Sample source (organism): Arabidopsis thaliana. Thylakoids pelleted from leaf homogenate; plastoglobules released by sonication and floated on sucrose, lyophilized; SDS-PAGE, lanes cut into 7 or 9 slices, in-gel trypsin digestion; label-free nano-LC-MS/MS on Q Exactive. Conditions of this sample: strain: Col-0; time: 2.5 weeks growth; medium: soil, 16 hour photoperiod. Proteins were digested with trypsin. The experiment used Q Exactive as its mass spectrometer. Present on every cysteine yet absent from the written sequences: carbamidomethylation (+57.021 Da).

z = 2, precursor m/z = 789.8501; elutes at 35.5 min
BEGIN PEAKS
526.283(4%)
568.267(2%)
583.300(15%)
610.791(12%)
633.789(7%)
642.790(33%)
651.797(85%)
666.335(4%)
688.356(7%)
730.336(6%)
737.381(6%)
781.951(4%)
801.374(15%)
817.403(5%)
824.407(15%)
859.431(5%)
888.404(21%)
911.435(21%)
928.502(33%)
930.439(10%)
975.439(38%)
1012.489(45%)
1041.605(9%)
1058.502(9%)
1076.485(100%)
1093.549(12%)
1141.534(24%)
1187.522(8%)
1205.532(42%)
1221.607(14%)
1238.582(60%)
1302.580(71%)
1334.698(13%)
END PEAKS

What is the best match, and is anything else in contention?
{"FEPETSSAM[+15.9949]GFGFR": "99%"}

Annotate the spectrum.
y4 526.283, y5 +G 583.300, y6 +M[+15.9949] 730.336, y7 +A 801.374, y8 +S 888.404, y9 +S 975.439, y10 +T 1076.485, y11 +E 1205.532, y12 +P 1302.580, y12²⁺ 651.797, y6-CH4SO 666.335, y8-CH4SO 824.407, y9-CH4SO 911.435, y10-CH4SO 1012.489, y11-CH4SO 1141.534, y11-H2O 1187.522, y12-CH4SO 1238.582, y12-H2O²⁺ 642.790

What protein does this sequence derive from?
Translation factor GUF1 homolog, chloroplastic (At5g08650, Q9FNM5), residues 407 to 420.